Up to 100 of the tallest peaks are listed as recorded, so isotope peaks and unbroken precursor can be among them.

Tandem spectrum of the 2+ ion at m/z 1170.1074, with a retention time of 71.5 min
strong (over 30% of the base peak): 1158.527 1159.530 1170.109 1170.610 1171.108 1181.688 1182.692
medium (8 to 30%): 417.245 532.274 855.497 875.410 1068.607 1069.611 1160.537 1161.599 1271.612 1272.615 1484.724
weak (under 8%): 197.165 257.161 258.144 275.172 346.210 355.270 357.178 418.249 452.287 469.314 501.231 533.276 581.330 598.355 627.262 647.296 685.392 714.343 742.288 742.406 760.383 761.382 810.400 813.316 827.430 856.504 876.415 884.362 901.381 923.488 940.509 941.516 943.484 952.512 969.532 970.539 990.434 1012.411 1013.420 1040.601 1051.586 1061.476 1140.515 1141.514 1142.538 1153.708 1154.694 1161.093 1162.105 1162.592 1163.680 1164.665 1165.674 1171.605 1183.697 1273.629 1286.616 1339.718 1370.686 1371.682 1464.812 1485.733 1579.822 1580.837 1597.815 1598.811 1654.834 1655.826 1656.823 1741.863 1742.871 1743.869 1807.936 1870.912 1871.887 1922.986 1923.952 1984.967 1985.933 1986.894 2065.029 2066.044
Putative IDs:
- KIINESGLNVIPADDLDDAAQK (confidence 0.99)
Share of listed intensity explained: 91%
Backbone bonds with an ion: 18 of 21
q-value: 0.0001
Protein: Succinate--CoA ligase [ADP-forming] subunit beta (sucC, A0ABX6EHY9)
Residues: 369-390
Neutral mass: 2338.200 Da
Fragment ions: 275.172 y2, 346.210 y3, 417.245 y4, 532.274 y5, 647.296 y6, 760.383 y7, 875.410 y8, 990.434 y9, 1061.476 y10, 1158.527 y11, 1271.612 y12, 1370.686 y13, 1484.724 y14, 1597.815 y15, 1654.834 y16, 1741.863 y17, 1870.912 y18, 1984.967 y19, 355.270 b3, 469.314 b4, 598.355 b5, 685.392 b6, 742.406 b7, 855.497 b8, 969.532 b9, 1068.607 b10, 1181.688 b11, 1464.812 b14, 1579.822 b15, 1807.936 b17, 1922.986 b18, 2065.029 b20, 257.161 y2-18, 258.144 y2-17, 1140.515 y11-18, 1141.514 y11-17, 452.287 b4-17, 581.330 b5-17, 952.512 b9-17, 1051.586 b10-17, 1163.680 b11-18, 1164.665 b11-17, 1161.093 precursor-18^2, 1161.599 precursor-17^2, 1170.109 precursor^2, 357.178 int INE, 627.262 int PADDLD, 418.249 y4 13C, 533.276 y5 13C, 761.382 y7 13C, 856.504 b8 13C, 876.415 y8 13C, 970.539 b9 13C, 1069.611 b10 13C, 1159.530 y11 13C, 1160.537 y11 13C2, 1162.105 precursor-17^2 13C, 1165.674 b11-17 13C, 1170.610 precursor^2 13C, 1171.108 precursor^2 13C2, 1171.605 precursor^2 13C3, 1182.692 b11 13C, 1183.697 b11 13C2, 1272.615 y12 13C, 1371.682 y13 13C, 1485.733 y14 13C, 1580.837 b15 13C, 1598.811 y15 13C, 1655.826 y16 13C, 1656.823 y16 13C2, 1742.871 y17 13C, 1743.869 y17 13C2, 2066.044 b20 13C

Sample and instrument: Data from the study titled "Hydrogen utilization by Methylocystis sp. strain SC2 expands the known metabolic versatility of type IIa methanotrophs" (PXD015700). The biological material was derived from Methylocystis hydrogenophila. Conditions of this sample: strain: SC2; material: cells. Protein cleavage by trypsin. Which instrument? Q Exactive.